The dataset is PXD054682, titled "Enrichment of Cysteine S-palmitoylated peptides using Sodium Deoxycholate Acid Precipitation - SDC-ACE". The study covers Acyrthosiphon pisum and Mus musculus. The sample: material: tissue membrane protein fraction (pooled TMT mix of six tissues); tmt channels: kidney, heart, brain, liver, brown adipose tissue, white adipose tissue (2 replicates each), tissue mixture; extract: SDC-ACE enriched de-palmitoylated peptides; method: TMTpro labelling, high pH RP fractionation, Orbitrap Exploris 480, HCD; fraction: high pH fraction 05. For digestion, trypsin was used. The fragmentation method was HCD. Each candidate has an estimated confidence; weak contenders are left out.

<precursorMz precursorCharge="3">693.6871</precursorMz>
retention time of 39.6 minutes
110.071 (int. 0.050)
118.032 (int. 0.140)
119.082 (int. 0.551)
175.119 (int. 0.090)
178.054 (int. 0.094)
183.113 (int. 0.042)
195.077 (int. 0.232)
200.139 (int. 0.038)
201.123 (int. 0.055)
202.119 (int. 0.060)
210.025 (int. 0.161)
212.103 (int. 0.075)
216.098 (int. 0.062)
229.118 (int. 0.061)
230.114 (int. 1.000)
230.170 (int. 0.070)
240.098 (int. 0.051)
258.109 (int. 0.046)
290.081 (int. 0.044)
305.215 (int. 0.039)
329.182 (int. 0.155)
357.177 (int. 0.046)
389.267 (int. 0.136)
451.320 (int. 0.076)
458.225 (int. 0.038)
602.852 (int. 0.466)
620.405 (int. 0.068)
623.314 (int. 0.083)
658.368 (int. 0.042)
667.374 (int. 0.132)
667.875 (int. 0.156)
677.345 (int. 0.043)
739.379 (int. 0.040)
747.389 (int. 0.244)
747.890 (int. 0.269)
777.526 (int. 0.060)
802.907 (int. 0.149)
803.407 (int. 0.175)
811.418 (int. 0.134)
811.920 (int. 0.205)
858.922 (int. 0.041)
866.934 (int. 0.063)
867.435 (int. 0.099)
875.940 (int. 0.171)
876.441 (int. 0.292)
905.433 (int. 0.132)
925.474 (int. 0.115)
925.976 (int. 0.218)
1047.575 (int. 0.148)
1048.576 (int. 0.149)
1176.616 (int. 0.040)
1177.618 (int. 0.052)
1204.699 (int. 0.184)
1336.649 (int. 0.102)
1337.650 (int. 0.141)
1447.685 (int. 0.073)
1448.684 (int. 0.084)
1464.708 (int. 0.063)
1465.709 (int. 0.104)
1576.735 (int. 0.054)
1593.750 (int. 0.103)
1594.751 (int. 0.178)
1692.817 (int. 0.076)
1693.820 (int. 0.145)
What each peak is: 451.320 y1, 777.526 y4, 389.267 y4++, 1204.699 y8, 602.852 y8++, 667.374 y9++, 747.389 y10++, 811.418 y11++, 875.940 y12++, 925.474 y13++, 230.114 b2, 329.182 b3, 458.225 b4, 658.368 y9-H2O++, 802.907 y11-NH3++, 866.934 y12-H2O++, 212.103 b2-H2O, 202.119 a2, 357.177 internal QVE, 305.215 intact tag, 667.875 y9++ M+1, 747.890 y10++ M+1, 803.407 y11-NH3++ M+1, 811.920 y11++ M+1, 867.435 y12-H2O++ M+1, 876.441 y12++ M+1, 925.976 y13++ M+1
Candidates:
* TQVEQC[Carbamidomethyl]EPTNDAVRK[TMTpro] (confidence 99%)
Modifications: carbamidomethylation on C6 and a TMTpro tag on K15; Calculated monoisotopic mass: 2078.0387 Da; Precursor mass error: +0.4 ppm; Backbone bonds with an ion: 8 of 14; Protein: Glycogen [starch] synthase, liver (Gys2, Q8VCB3); Location: 76-90; Taxon: Mus musculus; Precursor neutral mass: 2078.039 Da; Residues whose order the peaks leave open: T1-Q2, P8-D11, A12-R14